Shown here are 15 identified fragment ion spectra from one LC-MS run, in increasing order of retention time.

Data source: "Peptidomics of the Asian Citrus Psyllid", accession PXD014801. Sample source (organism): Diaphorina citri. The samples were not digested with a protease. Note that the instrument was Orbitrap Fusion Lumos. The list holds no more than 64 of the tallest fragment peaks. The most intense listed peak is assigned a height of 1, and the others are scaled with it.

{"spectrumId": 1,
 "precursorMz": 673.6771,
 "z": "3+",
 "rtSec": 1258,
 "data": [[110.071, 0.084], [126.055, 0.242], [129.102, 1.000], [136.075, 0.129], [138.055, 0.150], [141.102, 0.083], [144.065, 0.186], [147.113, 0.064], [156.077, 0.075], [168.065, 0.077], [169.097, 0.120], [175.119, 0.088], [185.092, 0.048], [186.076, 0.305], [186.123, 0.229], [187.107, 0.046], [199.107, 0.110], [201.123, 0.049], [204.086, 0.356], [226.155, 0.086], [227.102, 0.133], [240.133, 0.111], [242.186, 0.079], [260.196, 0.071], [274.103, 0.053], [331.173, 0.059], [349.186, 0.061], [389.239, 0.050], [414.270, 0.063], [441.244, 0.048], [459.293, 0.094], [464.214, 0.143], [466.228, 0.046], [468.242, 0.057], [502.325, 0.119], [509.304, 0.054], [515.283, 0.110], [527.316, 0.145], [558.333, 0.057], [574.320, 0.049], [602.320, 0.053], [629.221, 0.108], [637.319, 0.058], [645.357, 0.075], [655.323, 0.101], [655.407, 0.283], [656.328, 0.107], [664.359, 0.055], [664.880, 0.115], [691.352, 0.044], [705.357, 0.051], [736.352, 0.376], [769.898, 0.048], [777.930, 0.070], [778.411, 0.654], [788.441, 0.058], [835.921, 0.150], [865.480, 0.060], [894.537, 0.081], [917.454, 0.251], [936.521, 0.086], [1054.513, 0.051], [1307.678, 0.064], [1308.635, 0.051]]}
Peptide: GKYDPSGSYKAKYDAQLK
Probability correct: 99%
Peaks accounted for:
129.102,y1-H2O
778.411,y14++
917.454,y16++
186.123,b2
835.921,y15++
464.214,b4
136.075,immonium Y
169.097,b2-NH3
459.293,y4
936.521,y8
242.186,y2-H2O
260.196,y2
147.113,y1
349.186,b3
865.480,y7
331.173,b3-H2O
574.320,y5
769.898,y14-NH3++

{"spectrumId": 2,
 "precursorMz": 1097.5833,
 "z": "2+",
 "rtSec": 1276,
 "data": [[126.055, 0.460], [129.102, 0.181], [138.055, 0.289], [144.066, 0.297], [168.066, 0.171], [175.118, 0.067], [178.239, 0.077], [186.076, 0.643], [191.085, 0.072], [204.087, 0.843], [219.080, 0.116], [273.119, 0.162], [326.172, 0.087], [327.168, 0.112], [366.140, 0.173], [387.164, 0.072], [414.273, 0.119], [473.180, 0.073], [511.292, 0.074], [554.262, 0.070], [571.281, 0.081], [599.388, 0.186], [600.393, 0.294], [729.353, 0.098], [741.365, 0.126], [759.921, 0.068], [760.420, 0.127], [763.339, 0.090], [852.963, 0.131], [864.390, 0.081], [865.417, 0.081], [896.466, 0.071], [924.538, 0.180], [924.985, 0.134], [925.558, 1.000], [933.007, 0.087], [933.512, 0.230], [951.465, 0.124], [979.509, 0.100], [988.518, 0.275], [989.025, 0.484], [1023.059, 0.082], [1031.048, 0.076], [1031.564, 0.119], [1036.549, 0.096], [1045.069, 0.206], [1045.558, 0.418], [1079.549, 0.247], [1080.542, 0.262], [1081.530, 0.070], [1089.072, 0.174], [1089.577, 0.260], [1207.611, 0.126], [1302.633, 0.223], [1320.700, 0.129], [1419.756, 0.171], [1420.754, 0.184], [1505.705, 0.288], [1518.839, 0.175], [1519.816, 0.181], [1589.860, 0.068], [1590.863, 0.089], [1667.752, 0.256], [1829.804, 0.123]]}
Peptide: SMGSQSGKTSKKIVVANSGQLS
Probability correct: 90%
Peaks accounted for:
989.025,b20++ 13C
1045.558,y21-NH3++
988.518,b20++
1089.577,parent-NH3++ 13C
1045.069,b21++
1420.754,b14 13C
1518.839,b15
1089.072,parent-NH3++
1419.756,b14
1320.700,b13
1207.611,b12
219.080,b2
979.509,b20-H2O++
1036.549,b21-NH3++
763.339,b8
1590.863,b16 13C
864.390,b9
473.180,b5-H2O
191.085,a2
759.921,b15++
1589.860,b16

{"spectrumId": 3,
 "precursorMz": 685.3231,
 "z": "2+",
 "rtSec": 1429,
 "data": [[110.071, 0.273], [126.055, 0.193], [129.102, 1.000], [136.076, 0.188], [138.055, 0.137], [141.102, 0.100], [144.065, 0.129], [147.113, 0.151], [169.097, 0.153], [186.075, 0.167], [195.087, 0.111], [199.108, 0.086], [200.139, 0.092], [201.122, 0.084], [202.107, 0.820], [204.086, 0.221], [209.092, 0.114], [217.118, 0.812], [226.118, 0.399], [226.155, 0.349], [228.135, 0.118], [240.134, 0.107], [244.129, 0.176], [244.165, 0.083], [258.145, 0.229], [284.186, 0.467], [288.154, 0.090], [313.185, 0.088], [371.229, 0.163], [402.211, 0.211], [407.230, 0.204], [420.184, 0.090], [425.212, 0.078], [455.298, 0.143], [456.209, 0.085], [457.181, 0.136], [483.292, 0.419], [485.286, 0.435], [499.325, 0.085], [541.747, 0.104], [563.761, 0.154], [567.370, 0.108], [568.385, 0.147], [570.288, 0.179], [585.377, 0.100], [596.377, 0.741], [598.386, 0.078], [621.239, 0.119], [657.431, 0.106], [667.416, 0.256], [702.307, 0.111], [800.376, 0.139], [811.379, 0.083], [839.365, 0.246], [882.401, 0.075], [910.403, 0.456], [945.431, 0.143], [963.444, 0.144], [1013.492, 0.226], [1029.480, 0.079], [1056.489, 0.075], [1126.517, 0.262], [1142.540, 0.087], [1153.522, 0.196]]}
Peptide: DKPADEFAAHAPT
Probability correct: 90%
Peaks accounted for:
217.118,y2
226.118,b2-H2O
110.071,immonium H
1126.517,y11
1153.522,b11
244.129,b2
563.761,y11++
945.431,b9
541.747,b10++
288.154,y3
313.185,a3
199.108,y2-H2O
425.212,y4

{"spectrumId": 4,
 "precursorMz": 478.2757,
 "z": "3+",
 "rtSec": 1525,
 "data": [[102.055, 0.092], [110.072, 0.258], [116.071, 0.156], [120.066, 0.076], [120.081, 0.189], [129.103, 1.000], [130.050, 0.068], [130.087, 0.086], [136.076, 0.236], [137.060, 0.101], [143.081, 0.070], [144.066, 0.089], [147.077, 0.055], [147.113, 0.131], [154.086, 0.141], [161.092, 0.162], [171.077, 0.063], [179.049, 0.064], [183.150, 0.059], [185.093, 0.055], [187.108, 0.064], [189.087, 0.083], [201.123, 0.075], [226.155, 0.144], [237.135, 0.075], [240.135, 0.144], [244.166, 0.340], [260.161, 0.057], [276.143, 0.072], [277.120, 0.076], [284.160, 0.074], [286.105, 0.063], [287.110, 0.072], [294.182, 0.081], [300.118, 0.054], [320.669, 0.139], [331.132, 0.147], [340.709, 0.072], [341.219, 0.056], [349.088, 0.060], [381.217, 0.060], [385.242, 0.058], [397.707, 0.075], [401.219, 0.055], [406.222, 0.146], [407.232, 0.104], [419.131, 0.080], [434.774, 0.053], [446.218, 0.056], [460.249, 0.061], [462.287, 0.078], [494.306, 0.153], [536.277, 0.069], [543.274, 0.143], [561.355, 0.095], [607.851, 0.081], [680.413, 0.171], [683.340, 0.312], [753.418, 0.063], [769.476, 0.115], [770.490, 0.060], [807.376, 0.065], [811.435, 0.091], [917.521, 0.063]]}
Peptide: STEKPPLPKVHVT
Probability correct: 99%
Peaks accounted for:
110.072,immonium H
680.413,y6
161.092,a2
494.306,y9++
543.274,b5
320.669,b6++
561.355,int PKVHV
102.055,y1-H2O
189.087,b2
607.851,b11++
462.287,int PKVH
120.066,y1
201.123,y2-H2O
340.709,y6++
171.077,b2-H2O
753.418,b7
300.118,b3-H2O

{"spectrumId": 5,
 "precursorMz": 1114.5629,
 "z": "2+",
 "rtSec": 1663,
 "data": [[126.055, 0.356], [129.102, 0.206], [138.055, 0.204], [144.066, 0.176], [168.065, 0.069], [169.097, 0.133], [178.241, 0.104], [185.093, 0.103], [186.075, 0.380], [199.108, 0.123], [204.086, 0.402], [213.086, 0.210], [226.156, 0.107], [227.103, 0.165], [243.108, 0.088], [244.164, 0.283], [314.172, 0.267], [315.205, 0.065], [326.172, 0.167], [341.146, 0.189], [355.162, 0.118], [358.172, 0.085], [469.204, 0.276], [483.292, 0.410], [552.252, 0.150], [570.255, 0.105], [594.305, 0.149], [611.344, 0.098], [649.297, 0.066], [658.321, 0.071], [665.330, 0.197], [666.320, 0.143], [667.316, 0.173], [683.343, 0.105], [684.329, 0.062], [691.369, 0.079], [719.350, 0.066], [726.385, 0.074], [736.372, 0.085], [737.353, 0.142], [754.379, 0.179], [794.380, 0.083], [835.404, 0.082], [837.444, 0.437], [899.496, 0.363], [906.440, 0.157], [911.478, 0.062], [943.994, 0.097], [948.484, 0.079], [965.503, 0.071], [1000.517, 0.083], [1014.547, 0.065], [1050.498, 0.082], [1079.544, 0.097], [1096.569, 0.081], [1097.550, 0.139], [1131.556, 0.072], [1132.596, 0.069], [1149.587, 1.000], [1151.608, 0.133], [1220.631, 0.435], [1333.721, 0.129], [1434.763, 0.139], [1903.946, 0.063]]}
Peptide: DPIPENQTLAPSQPEQPAAPK
Probability correct: 99%
Peaks accounted for:
1149.587,y11
837.444,y8
1220.631,y12
483.292,y5
244.164,y2
469.204,int PENQ
213.086,b2
129.102,y1-H2O
341.146,int PEN
326.172,b3
666.320,b6
1434.763,y14
1333.721,y13
355.162,int QPE
226.156,y2-H2O
570.255,int PENQT
185.093,a2
611.344,y6
1079.544,b10
794.380,b7
948.484,y9-NH3
965.503,y9
315.205,y3

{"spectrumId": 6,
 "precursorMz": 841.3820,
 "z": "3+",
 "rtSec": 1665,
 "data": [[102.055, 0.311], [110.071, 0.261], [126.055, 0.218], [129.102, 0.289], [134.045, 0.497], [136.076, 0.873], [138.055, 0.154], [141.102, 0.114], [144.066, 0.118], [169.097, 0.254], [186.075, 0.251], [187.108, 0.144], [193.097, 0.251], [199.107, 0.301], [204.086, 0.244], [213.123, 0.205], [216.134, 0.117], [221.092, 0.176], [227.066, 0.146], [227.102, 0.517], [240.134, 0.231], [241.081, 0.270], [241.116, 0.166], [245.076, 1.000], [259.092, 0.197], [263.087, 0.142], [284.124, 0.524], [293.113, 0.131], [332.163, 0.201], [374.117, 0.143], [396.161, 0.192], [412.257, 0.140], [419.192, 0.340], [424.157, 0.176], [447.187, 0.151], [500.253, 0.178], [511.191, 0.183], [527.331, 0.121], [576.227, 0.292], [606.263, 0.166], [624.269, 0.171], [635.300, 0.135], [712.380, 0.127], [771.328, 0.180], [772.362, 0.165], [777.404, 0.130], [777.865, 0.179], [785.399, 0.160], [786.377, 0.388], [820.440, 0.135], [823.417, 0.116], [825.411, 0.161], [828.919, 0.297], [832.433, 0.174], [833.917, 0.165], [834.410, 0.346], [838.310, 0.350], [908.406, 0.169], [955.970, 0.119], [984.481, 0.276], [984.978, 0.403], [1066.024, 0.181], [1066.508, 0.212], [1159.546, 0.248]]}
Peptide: DGNHSLFHNKHVNALPEGYEED
Probability correct: 99%
Peaks accounted for:
245.076,y2-H2O
136.076,immonium Y
284.124,int PEG
134.045,y1
984.978,b18++ 13C
786.377,b14++
838.310,y7
834.410,b15-NH3++
102.055,immonium E
576.227,int PEGYE
984.481,b18++
110.071,immonium H
396.161,a4
511.191,b5
1066.024,b19++
771.328,b7
777.865,b14-NH3++
424.157,b4
624.269,b6
908.406,b8
606.263,b6-H2O
833.917,b15-H2O++
447.187,int PEGY
374.117,y3-H2O
263.087,y2
635.300,b11-H2O++
955.970,b17++

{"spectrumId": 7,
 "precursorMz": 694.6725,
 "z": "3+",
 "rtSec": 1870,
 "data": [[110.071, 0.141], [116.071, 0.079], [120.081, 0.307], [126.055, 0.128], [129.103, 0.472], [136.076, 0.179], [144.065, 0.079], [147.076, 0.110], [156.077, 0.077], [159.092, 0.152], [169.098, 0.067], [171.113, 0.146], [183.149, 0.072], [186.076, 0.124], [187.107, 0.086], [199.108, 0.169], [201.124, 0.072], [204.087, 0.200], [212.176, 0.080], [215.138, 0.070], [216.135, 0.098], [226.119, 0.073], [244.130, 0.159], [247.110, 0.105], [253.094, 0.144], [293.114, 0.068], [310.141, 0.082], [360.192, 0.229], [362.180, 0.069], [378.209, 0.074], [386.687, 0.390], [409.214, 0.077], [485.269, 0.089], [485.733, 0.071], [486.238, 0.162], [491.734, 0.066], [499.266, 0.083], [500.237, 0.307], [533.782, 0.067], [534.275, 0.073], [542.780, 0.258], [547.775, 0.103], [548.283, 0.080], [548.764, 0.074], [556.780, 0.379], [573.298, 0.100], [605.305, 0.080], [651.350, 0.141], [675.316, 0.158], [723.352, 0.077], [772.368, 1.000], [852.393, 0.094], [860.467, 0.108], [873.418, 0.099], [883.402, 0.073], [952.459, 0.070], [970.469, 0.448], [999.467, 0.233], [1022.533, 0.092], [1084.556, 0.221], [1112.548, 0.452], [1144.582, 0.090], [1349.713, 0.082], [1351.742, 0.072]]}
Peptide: DHKRADEFLPTPPDVNKC
Probability correct: 90%
Peaks accounted for:
772.368,y7
1112.548,b9
970.469,y9
386.687,y7++
556.780,b9++
500.237,b8++
120.081,immonium F
999.467,b8
1084.556,a9
199.108,int PT
675.316,y6
171.113,int PT-CO
253.094,b2
651.350,int PPDVNK
110.071,immonium H
547.775,b9-H2O++
873.418,y8
852.393,b7
310.141,int PPD
605.305,b10++
723.352,b6
485.733,y9++
952.459,y9-H2O
362.180,b6++

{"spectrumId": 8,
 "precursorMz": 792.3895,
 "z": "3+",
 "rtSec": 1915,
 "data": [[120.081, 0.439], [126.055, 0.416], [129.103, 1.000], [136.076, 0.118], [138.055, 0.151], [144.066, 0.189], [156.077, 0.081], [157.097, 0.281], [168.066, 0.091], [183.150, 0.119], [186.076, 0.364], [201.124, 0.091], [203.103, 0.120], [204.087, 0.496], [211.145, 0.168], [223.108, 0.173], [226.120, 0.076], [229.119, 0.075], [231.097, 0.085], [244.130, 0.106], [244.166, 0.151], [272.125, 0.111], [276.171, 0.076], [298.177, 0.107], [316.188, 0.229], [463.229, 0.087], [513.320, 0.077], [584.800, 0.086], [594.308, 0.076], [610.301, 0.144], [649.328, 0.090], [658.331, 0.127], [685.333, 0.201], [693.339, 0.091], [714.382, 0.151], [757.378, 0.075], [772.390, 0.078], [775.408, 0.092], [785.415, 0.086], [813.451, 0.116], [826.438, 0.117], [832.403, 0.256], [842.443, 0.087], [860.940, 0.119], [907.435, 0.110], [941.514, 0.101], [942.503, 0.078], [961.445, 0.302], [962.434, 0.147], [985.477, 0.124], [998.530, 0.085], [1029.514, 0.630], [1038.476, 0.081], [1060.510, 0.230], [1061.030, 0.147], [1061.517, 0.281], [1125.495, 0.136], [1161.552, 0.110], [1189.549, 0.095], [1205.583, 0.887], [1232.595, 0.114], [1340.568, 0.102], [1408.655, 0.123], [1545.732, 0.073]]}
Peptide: GVDKKADVGAGSTEVEFKGYGGFG
Probability correct: 99%
Peaks accounted for:
129.103,a2
120.081,immonium F
961.445,y9
157.097,b2
1061.517,y10 13C
832.403,y8
1060.510,y10
685.333,y7
223.108,y2
714.382,b7
658.331,b14++
136.076,immonium Y
813.451,b8
272.125,b3
244.130,a3
941.514,b10
1189.549,y11
649.328,b14-H2O++
584.800,b13-H2O++
998.530,b11
772.390,b16++

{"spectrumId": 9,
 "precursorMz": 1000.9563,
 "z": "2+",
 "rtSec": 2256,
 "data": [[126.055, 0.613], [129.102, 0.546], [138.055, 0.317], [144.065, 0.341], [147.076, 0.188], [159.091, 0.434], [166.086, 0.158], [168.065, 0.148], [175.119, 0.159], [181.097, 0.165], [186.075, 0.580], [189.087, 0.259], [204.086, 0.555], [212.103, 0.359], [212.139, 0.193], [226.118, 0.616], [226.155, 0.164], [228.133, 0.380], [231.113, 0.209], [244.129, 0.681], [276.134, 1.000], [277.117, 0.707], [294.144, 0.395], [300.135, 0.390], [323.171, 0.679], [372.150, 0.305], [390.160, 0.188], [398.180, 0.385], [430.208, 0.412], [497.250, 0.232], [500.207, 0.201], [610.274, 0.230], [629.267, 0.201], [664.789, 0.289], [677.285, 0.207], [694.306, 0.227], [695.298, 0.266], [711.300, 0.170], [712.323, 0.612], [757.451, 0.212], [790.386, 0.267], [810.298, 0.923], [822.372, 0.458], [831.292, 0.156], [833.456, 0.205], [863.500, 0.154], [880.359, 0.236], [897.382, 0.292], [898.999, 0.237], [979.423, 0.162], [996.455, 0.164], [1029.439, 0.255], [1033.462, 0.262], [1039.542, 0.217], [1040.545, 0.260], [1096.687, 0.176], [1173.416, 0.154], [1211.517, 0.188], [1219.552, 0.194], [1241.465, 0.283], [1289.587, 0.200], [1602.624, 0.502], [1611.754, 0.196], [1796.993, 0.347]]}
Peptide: TSSNPPQPSNSNPNWVQF
Probability correct: 90%
Peaks accounted for:
276.134,y2-H2O
277.117,y2-NH3
323.171,int PPQ
712.323,b7
159.091,immonium W
294.144,y2
398.180,int PNW
372.150,b4-H2O
790.386,y6
695.298,b7-NH3
189.087,b2
497.250,int PNWV
694.306,b7-H2O
500.207,int PSNSN
1289.587,y11
1611.754,y14
390.160,b4
1211.517,b12
166.086,y1

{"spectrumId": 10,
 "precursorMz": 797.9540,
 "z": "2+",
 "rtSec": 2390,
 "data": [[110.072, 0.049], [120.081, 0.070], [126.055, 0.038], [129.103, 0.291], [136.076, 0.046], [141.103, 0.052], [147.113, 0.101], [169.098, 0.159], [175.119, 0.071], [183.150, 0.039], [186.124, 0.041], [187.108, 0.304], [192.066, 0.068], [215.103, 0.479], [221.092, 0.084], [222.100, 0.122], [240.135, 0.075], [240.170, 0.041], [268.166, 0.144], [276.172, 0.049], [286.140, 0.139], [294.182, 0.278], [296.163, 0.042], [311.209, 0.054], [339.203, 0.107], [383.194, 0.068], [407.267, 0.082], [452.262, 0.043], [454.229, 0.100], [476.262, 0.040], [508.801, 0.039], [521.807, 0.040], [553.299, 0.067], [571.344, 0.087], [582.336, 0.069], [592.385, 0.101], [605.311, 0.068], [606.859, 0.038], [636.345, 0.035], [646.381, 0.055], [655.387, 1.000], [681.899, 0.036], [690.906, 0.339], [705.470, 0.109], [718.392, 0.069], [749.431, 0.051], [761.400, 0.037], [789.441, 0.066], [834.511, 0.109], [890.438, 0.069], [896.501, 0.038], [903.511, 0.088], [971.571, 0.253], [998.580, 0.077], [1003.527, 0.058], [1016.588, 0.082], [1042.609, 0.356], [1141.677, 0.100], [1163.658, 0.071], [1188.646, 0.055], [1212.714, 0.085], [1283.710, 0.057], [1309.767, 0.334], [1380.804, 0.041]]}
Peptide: DVAPAVAHEIGKIFK
Probability correct: 99%
Peaks accounted for:
655.387,y12++
215.103,b2
1042.609,y9
690.906,y13++
1309.767,y12
187.108,a2
129.103,y1-H2O
294.182,y2
971.571,y8
169.098,int AP
268.166,int VAP
286.140,b3
834.511,y7
705.470,y6
339.203,int VAPA
592.385,y5
147.113,y1
1141.677,y10
454.229,b5
571.344,y10++
1212.714,y11
407.267,y3
240.135,int APA
120.081,immonium F
890.438,b9
383.194,b4
605.311,int PAVAHE
553.299,b6
789.441,parent-NH3++
1003.527,b10
1283.710,b13-H2O
646.381,y12-H2O++
1188.646,b12
141.103,int AP-CO
110.072,immonium H
276.172,y2-H2O
186.124,int GK
1380.804,y13
476.262,int PAVAH
521.807,y9++
606.859,y11++
761.400,b8
681.899,y13-H2O++

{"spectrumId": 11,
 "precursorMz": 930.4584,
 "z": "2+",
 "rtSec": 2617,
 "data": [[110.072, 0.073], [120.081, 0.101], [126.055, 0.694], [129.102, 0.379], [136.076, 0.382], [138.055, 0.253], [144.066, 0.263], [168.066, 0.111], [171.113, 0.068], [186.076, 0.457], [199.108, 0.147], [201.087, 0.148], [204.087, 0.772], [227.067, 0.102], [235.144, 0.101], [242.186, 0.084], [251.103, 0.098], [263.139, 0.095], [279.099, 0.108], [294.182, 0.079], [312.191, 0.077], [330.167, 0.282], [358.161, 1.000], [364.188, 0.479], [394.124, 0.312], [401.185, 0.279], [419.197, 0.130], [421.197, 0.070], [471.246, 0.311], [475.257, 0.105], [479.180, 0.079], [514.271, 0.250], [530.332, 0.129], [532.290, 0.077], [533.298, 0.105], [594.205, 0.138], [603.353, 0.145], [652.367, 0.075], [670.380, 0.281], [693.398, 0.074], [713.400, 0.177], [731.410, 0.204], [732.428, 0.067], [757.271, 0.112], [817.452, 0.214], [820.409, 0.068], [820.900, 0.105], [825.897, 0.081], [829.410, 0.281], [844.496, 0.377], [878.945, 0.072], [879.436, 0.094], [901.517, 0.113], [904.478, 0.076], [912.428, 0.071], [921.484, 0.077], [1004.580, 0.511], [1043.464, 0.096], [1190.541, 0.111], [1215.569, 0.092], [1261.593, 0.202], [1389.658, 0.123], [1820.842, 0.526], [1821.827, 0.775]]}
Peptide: (+42.01)-SDLLKAFSKNDSSSYVG
Probability correct: 90%
Peaks accounted for:
358.161,b3
136.076,immonium Y
471.246,b4
330.167,a3
670.380,b6
817.452,b7
1261.593,y12
1389.658,y13
1190.541,y11
227.067,b2-H2O
120.081,immonium F
1043.464,y10
904.478,b8
652.367,b6-H2O

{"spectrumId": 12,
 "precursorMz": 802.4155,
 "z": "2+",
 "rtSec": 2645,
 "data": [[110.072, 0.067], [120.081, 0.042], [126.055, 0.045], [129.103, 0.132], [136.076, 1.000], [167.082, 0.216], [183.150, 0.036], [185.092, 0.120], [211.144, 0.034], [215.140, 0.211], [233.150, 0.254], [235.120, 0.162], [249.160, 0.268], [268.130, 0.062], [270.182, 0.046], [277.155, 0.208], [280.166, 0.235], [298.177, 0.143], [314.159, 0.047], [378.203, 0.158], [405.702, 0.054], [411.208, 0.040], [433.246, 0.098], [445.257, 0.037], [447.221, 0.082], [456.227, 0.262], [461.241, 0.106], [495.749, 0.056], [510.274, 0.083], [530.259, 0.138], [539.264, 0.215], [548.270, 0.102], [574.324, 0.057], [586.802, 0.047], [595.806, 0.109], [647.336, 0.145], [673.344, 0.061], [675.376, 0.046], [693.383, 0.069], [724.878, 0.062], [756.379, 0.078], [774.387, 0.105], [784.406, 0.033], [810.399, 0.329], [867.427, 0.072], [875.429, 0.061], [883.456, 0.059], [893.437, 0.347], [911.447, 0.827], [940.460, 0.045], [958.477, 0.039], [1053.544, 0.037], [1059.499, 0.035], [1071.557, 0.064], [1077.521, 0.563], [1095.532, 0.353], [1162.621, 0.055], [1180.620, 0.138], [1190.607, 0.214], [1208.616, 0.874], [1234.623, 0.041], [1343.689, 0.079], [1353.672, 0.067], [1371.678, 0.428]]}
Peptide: HPPICVYTPSLYLT
Probability correct: 99%
Peaks accounted for:
136.076,immonium Y
1208.616,b11
911.447,b8
1077.521,b10-H2O
1371.678,b12
1095.532,b10
893.437,b8-H2O
810.399,b7
249.160,int LY-CO
456.227,b8++
233.150,y2
280.166,int PSL-H2O
167.082,int PS-H2O
539.264,b10-H2O++
1190.607,b11-H2O
215.140,y2-H2O
277.155,int LY
235.120,b2
378.203,y3-H2O
647.336,b6
298.177,int PSL
1180.620,a11
530.259,b5-H2O
185.092,int PS
595.806,b11-H2O++
461.241,int VYTP
548.270,b5
510.274,int PPICV
447.221,b8-H2O++
1343.689,a12
693.383,y6
110.072,immonium H
1353.672,b12-H2O
673.344,int PPICVY
883.456,a8
574.324,int PSLYL
495.749,b9-H2O++
405.702,b7++
314.159,b3-H2O
675.376,y6-H2O
411.208,int PPIC
445.257,b4
183.150,int PI-CO
211.144,int PI

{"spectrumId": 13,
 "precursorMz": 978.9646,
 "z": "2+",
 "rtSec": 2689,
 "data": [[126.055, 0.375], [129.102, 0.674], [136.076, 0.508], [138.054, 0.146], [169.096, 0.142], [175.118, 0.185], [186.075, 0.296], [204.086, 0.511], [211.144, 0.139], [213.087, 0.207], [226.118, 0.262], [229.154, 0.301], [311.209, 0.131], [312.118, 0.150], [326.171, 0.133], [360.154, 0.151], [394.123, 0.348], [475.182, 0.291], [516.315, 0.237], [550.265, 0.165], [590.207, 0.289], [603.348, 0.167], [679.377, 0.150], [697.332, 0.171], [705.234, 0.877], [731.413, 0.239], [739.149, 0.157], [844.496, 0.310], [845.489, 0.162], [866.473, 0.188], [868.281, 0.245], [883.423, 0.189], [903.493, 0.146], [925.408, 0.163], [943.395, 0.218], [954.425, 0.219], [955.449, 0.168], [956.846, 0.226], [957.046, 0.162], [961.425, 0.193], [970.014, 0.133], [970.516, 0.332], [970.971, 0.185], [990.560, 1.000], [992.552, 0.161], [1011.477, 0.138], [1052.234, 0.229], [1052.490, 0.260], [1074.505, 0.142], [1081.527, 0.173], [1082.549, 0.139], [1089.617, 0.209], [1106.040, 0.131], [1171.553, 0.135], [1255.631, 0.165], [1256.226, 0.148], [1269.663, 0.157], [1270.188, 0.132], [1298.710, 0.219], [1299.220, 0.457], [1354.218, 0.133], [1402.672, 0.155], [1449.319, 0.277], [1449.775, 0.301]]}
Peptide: (-17.03)-QAEYDDYVPTLYKQLGA
Probability correct: 99%
Peaks accounted for:
990.560,y9
705.234,b6
136.076,immonium Y
394.123,int YDD
475.182,b4
590.207,b5
516.315,y5
603.348,int PTLYK
679.377,y6
312.118,b3

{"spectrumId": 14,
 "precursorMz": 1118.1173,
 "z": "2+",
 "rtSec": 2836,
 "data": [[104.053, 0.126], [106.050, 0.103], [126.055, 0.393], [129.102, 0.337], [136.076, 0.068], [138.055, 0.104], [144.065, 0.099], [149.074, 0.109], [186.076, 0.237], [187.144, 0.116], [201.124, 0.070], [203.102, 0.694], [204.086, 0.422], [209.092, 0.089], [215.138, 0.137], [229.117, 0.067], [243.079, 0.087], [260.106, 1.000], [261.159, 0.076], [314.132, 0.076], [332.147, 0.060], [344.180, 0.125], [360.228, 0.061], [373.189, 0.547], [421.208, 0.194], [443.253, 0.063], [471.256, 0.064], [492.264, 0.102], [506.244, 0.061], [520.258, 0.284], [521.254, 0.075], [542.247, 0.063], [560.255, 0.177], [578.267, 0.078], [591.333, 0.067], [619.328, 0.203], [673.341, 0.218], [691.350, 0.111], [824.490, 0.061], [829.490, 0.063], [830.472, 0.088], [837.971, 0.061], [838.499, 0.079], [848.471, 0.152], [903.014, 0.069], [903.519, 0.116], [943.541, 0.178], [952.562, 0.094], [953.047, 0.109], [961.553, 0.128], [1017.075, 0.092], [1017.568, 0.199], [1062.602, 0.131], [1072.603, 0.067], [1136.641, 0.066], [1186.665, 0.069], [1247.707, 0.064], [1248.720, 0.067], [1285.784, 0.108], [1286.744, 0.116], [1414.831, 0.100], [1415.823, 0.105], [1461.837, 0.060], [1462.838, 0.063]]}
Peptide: MQIFVKTLTGKTITLEVEPS
Probability correct: 99%
Peaks accounted for:
260.106,b2
203.102,y2
373.189,b3
520.258,b4
673.341,y6
619.328,b5
1017.568,b18++ 13C
943.541,b8-H2O
560.255,y5
848.471,b7
215.138,int TL
1062.602,b9
961.553,b8
104.053,immonium M
344.180,int TLE
903.519,b16++ 13C
187.144,int TL-CO
106.050,y1
492.264,a4
1017.075,b18++
243.079,b2-NH3
838.499,b15++
261.159,int IF
314.132,y3-H2O
201.124,int EV-CO
903.014,b16++
1248.720,b11 13C
591.333,a5
229.117,int EV
1247.707,b11
443.253,int TLEV
829.490,b15-H2O++
542.247,y5-H2O
1462.838,b13 13C
360.228,int IFV
1461.837,b13
332.147,y3

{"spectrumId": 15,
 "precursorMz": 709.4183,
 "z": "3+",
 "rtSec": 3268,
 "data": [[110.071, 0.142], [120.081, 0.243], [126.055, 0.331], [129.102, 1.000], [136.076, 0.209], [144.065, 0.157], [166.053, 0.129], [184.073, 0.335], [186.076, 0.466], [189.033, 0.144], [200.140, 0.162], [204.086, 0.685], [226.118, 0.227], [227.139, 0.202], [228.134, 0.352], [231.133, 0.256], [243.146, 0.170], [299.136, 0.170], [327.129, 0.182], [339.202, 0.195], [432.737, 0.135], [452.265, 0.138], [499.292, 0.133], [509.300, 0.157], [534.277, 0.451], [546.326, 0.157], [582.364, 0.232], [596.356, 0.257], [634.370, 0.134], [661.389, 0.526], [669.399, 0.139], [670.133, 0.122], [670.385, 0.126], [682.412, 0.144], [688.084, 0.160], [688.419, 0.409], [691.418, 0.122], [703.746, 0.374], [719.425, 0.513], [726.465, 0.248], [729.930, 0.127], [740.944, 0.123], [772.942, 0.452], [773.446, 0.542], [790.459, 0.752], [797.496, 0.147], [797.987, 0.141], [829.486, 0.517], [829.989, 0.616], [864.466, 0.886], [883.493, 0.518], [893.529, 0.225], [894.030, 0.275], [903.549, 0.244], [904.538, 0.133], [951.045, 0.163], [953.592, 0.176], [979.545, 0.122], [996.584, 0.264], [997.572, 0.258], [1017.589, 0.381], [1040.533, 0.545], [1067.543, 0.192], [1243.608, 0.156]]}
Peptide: (+42.01)-ALNKLSVDLLNLAGKRVLM(+15.99)
Probability correct: 99%
Peaks accounted for:
790.459,y7
829.989,y15++ 13C
773.446,y7-NH3
883.493,b8
829.486,y15++
719.425,y6
772.942,y14++
1017.589,y9
703.746,parent-NH3+++
894.030,y16++ 13C
996.584,b9
726.465,y7-CH4SO
903.549,y8
582.364,b5
893.529,y16++
227.139,b2
953.592,y9-CH4SO
688.084,parent-CH4SO+++
509.300,y9++
546.326,b10-H2O++
669.399,b6
166.053,y1
740.944,y14-CH4SO++
979.545,b9-NH3